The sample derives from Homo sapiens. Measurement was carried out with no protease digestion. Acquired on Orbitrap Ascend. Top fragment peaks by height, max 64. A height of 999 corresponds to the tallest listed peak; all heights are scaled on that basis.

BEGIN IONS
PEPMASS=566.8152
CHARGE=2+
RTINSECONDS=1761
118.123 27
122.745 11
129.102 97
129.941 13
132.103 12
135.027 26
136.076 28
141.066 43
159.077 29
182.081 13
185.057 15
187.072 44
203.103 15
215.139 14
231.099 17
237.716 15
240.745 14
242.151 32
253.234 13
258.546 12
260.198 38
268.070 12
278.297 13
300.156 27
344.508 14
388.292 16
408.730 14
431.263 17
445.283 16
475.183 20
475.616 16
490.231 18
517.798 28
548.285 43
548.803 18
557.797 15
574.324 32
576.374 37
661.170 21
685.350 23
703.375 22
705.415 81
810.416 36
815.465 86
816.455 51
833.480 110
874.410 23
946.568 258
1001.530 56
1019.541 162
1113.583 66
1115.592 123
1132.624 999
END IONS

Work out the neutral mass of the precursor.
From (m/z − 1.00728) × 2 we get 1131.616 Da.

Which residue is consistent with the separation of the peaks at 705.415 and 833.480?
Here the gap is 128.065, a match for glutamine (Q) with its residue mass of 128.059.

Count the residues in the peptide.
10 amino acid residues.

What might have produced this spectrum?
{"GEIQETSKKI": "almost certain, 99%"}

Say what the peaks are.
132.103 y1
260.198 y2
388.292 y3
576.374 y5
705.415 y6
833.480 y7
946.568 y8
187.072 b2
300.156 b3
1001.530 b9
815.465 y7-18
816.455 y7-17
408.730 y7-17^2
159.077 a2
1132.624 parent

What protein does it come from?
AP-1 complex subunit sigma-3 (AP1S3, Q96PC3), residues 121 to 130.

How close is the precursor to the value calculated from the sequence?
Calculated m/z 566.8141 implies an error of +2.0 ppm.